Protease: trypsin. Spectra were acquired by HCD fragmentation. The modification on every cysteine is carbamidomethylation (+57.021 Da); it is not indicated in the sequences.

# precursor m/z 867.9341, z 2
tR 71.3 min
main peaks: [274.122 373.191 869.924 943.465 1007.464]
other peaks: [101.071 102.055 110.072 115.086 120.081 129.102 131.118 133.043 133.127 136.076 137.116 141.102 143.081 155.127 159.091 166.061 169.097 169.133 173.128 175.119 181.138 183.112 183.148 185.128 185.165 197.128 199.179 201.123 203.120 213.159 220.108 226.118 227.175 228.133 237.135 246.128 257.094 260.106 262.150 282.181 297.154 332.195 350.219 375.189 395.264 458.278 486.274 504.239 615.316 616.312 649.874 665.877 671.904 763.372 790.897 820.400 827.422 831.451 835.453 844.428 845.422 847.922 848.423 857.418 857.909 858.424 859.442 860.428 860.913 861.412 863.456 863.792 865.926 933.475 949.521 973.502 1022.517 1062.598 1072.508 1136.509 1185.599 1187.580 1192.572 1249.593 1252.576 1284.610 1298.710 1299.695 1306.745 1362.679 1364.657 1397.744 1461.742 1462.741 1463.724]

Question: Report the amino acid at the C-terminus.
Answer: Arginine [R].

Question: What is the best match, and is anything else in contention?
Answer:
- LCVILEPM[Oxidation]QELMSR (0.90)
- LCVILEPMQELM[Oxidation]SR (0.05)
The fragments leave the site open.

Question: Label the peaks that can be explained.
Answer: 101.071 (Imm-Q) | 102.055 (Imm-E) | 133.043 (Imm-C(cam)) | 175.119 (y_1+) | 246.128 (a_2+) | 262.150 (y_2+) | 274.122 (b_2+) | 373.191 (b_3+) | 458.278 (a_4+) | 486.274 (b_4+) | 504.239 (y_8++) | 763.372 (y_6+) | 943.465 (y_8-CH4SO+) | 1007.464 (y_8+) | 1072.508 (y_9-CH4SO+) | 1136.509 (y_9+) | 1185.599 (y_10-CH4SO+) | 1249.593 (y_10+) | 1362.679 (y_11+) | 1397.744 (y_12-CH4SO+) | 1461.742 (y_12+) | 1462.741 (y_12+ 13C)